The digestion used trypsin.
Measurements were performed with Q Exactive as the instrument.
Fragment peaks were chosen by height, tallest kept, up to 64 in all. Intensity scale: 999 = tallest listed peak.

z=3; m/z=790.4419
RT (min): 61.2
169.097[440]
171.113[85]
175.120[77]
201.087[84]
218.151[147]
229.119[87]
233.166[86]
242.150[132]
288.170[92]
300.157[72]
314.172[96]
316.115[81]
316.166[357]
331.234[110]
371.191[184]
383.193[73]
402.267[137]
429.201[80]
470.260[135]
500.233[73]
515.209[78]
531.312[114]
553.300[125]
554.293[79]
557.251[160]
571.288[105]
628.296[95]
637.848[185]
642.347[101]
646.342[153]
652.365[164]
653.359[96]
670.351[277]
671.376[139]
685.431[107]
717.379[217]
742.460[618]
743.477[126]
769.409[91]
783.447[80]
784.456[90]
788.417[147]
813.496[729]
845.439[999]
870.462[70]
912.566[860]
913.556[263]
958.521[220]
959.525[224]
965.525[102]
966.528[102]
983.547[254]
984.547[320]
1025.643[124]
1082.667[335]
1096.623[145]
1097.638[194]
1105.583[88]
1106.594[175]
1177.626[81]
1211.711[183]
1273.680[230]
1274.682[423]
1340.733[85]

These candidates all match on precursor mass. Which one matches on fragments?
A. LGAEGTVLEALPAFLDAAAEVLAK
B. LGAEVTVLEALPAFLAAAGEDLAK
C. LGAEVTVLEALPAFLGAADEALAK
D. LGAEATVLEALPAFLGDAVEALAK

It's C: LGAEVTVLEALPAFLGAADEALAK.

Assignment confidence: very high, 99%
Peaks accounted for: y2 = 218.151; y3 = 331.234; y4 = 402.267; y5 = 531.312; y6 = 646.342; y7 = 717.379; y8 = 788.417; y9 = 845.439; y10 = 958.521; y11 = 1105.583; y11++ = 553.300; y13 = 1273.680; b2 = 171.113; b3 = 242.150; b4 = 371.191; b5 = 470.260; b10 = 983.547; b11 = 1096.623; b7-H2O = 652.365; b10-H2O = 965.525; AEV internal = 300.157; LEA internal = 314.172; ADE internal = 316.115; PAF internal = 316.166; DEAL internal = 429.201; y10 isotope = 959.525; b10-H2O isotope = 966.528